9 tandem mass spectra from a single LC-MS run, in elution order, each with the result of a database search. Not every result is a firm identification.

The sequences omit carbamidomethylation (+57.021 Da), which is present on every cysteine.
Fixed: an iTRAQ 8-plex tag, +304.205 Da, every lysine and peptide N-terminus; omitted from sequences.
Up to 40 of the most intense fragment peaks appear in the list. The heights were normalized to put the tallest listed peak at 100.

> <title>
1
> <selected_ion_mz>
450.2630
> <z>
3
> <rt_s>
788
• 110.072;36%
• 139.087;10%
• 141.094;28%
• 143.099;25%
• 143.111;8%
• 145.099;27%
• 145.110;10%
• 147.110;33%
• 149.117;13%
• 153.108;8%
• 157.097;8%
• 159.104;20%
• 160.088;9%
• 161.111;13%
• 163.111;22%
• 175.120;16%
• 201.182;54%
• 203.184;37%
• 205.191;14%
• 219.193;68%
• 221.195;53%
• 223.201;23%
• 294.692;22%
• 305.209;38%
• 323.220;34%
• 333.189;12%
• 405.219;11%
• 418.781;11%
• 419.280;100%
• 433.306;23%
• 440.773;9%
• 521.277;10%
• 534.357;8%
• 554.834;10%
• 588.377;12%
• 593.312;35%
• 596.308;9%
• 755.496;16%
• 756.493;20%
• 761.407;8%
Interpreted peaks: nothing assigned
ID: unidentified

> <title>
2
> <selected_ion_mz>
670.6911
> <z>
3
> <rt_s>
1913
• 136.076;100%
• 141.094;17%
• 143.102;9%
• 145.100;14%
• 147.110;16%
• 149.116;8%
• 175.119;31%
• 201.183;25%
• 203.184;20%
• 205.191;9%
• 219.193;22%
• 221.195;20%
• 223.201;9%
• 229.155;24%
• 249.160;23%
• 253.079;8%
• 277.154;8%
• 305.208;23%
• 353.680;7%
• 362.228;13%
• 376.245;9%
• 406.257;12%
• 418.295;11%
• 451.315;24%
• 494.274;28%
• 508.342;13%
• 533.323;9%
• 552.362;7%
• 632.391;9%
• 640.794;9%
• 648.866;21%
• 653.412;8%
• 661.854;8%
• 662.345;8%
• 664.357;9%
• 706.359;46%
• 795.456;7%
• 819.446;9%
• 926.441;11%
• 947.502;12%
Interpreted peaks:
451.315: y1 +K
552.362: y2 +T
653.412: y3 +T
406.257: b1 +T
706.359: b4 +DGQ
819.446: b5 +L
947.502: b6 +Q
136.076: imm(Y)
305.208: cleaved tag
ID: TDGQLQMYDTTK via the M+1 peak
Estimated probability: 99%
Not ruled out: none
Monoisotopic mass: 2008.0397 Da

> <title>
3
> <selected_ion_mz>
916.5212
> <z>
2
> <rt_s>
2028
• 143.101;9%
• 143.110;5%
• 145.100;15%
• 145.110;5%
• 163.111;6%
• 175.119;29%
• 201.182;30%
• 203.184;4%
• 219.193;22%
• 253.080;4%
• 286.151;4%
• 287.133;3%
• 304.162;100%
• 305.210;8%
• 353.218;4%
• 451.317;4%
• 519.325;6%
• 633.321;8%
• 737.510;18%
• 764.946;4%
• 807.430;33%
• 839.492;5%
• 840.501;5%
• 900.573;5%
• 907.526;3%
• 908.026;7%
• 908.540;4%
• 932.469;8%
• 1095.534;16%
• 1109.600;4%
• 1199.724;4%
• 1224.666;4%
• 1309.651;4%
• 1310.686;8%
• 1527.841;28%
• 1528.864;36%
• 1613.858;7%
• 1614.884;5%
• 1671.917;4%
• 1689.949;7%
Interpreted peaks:
175.119: y1 +R
304.162: y2 +E
633.321: y5 +TLD
932.469: y8 +GLE
1095.534: y9 +Y
737.510: b1 +K
900.573: b2 +Y
1199.724: b5 +GLE
764.946: b8^2+ +TLD
286.151: y2-H2O
287.133: y2-NH3
907.526: prec-H2O^2+
908.026: prec-H2O^2+ iso1
ID: KYGLETLDER
Estimated probability: 99%
Not ruled out: none
Monoisotopic mass: 1831.0301 Da
Error: -1.2 ppm
Protein match: Uncharacterized protein (C7M84_022289, A0A3R7MS62)

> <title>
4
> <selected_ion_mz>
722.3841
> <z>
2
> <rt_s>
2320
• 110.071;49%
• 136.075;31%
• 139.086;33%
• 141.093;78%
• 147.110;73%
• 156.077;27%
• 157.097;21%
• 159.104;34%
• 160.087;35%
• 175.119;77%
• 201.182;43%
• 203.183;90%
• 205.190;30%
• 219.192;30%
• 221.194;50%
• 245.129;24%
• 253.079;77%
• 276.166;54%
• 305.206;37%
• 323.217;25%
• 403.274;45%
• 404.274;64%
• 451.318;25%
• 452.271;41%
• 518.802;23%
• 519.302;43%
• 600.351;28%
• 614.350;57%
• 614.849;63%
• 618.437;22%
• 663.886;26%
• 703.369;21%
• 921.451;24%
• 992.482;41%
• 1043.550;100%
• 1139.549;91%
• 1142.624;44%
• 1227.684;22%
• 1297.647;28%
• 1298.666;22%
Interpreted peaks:
175.119: y1 +R
276.166: y2 +T
703.369: y6
921.451: y8 +SM
992.482: y9 +A
ID: FASMGQIETR
Estimated probability: 85%
Not ruled out: none
Monoisotopic mass: 1442.7495 Da
Error: +2.9 ppm
Protein match: Dipeptidyl peptidase 1 (C7M84_019188, A0A423SFG7)

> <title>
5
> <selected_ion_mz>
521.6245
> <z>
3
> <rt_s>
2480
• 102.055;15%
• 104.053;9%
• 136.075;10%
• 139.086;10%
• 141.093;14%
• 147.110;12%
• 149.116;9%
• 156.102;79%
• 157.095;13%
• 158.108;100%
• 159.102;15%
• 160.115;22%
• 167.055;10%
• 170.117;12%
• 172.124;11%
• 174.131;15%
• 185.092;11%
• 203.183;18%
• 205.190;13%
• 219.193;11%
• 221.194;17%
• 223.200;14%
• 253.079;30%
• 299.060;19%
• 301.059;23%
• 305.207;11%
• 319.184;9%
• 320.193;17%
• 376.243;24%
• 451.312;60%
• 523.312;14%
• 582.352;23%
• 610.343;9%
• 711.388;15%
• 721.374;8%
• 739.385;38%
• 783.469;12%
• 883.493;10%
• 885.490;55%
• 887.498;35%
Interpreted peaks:
451.312: y1 +K
582.352: y2 +M
711.388: y3 +E
376.243: b1 +A
523.312: b2 +F
610.343: b3 +S
739.385: b4 +E
721.374: b4-H2O
102.055: imm(E)
104.053: imm(M)
305.207: cleaved tag
ID: AFSEIEMK
Estimated probability: 99%
Not ruled out: none
Monoisotopic mass: 1561.8635 Da
Error: -7.6 ppm

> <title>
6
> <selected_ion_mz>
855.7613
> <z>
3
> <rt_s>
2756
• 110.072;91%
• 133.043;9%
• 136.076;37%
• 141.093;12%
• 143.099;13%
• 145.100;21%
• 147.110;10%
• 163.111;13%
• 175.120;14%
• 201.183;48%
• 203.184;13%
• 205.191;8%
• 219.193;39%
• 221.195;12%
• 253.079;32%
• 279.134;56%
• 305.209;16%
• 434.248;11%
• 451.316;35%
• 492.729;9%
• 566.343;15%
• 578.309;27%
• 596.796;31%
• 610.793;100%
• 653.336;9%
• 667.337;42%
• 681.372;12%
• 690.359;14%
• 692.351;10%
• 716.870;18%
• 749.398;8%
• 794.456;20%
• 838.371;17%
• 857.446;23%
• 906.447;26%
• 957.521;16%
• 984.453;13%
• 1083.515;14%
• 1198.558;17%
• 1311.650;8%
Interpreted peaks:
451.316: y1 +K
566.343: y2 +D
681.372: y3 +D
794.456: y4 +L
957.521: y5 +Y
578.309: b3 +TGN[Deamidated]
692.351: b4 +N
906.447: b6 +VD
1198.558: b8 +YE
1311.650: b9 +I
110.072: imm(H)
133.043: imm(C(cam))
136.076: imm(Y)
ID: TGN[Deamidated]NVDYEICHYLDDK
Estimated probability: 75%
Not ruled out: none

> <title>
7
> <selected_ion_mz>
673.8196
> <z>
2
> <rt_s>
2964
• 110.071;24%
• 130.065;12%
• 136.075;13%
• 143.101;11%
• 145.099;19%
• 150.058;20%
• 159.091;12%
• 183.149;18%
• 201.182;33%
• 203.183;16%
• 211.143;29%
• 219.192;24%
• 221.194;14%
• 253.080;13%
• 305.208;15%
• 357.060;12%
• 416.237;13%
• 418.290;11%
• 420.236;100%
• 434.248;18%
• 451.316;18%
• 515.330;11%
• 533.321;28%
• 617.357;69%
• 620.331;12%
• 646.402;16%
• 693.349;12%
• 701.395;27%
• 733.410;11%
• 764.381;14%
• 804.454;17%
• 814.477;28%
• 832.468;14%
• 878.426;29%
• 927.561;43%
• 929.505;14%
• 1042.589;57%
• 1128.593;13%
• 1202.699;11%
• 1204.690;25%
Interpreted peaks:
150.058: y1 +M
420.236: b1 +D
693.349: b3 +WS
764.381: b4 +A
878.426: b5 +N
159.091: imm(W)
ID: DWSANFTAM
Estimated probability: 99%
Not ruled out: none
Monoisotopic mass: 1345.6279 Da
Error: -2.4 ppm
Protein match: Citrate synthase (C7M84_012693, A0A423SYM7)

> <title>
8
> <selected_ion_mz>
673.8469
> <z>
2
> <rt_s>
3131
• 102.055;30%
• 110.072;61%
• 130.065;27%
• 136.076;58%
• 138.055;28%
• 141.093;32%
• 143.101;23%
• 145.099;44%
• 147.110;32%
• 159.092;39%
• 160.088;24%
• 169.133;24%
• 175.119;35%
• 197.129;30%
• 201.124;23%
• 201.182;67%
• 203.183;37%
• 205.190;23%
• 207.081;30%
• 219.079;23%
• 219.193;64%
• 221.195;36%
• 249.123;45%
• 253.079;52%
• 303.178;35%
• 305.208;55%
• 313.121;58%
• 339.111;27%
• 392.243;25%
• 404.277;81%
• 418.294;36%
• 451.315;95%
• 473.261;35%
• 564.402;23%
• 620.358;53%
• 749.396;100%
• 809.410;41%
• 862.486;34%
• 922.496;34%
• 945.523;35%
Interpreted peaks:
313.121: y2 +M[Oxidation]F
392.243: b1 +S
620.358: b3 +ID
749.396: b4 +E
862.486: b5 +I
249.123: y2-CH4SO
945.523: b6-H2O
102.055: imm(E)
ID: SIDEITAM[Oxidation]F
Estimated probability: 99%
Not ruled out: none
Monoisotopic mass: 1345.6742 Da
Error: +3.7 ppm
Protein match: Major facilitator superfamily (MFS) profile domain-containing protein (C7M84_023555, A0A3R7NC82)

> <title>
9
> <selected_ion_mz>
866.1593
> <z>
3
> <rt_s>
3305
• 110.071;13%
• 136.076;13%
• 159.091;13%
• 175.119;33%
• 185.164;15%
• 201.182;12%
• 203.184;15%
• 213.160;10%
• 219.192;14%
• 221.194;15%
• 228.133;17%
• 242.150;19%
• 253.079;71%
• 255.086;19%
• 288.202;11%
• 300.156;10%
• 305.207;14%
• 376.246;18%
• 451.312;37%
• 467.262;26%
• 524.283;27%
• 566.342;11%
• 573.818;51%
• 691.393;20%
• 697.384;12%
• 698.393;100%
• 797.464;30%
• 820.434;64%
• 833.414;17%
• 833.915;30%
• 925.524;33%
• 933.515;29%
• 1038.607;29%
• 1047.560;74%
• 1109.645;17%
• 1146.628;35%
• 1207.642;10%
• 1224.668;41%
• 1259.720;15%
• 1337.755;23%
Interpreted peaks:
175.119: y1 +R
698.393: y6
797.464: y7 +V
925.524: y8 +Q
1038.607: y9 +L
1109.645: y10 +A
1224.668: y11 +N[Deamidated]
1337.755: y12 +L
376.246: b1 +A
691.393: b4 +SLD
820.434: b5 +E
933.515: b6 +I
1047.560: b7 +N
1146.628: b8 +V
1259.720: b9 +L
1207.642: y11-NH3
185.164: internal VL-CO
213.160: internal VL
228.133: internal IN
242.150: internal LQ
300.156: internal LN[Deamidated]A
524.283: internal PQQAV
ID: ASLDEINVLLN[Deamidated]ALQVPQQAVR
Estimated probability: 90%
Not ruled out: none
Monoisotopic mass: 2595.4539 Da
Error: +0.8 ppm
Protein match: Translational activator GCN1 (C7M84_016804, A0A423SM26)

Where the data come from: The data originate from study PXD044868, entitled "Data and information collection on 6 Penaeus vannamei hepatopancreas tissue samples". The sample was obtained from Penaeus vannamei. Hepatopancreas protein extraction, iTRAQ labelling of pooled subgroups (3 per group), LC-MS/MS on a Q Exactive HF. Sample conditions: material: hepatopancreas; treatment: white spot syndrome virus infection; time: 12 h post infection. Digestion protease: trypsin. Note that the instrument was Q Exactive HF.